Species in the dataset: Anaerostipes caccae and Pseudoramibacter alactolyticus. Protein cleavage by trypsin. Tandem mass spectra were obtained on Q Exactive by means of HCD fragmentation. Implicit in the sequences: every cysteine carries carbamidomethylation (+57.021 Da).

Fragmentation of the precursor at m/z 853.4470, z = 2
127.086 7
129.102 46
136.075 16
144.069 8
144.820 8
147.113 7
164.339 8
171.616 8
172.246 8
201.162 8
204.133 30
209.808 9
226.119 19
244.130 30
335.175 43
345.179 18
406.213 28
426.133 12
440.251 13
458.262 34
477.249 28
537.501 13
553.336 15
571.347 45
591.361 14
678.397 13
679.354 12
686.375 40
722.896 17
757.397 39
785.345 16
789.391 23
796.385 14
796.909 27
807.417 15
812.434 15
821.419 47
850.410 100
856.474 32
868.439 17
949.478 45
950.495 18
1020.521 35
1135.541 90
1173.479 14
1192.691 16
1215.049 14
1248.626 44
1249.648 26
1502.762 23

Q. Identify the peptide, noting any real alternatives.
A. ITDKLDAVGNTTAAMGK (0.99)

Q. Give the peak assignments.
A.
129.10  y1-H2O
147.11  y1
204.13  y2
244.13  int. DK
335.18  y3
345.18  int. TDK
406.21  y4
440.25  b4-H2O
458.26  b4
477.25  y5
553.34  b5-H2O
571.35  b5
679.35  y7
686.38  b6
796.91  y16++
850.41  y9
856.47  b8
949.48  y10
1020.52  y11
1135.54  y12
1248.63  y13
1502.76  b15

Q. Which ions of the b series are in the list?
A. b4, b5, b6, b8 and b15.

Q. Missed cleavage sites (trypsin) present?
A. Number missed: 1, directly after K4.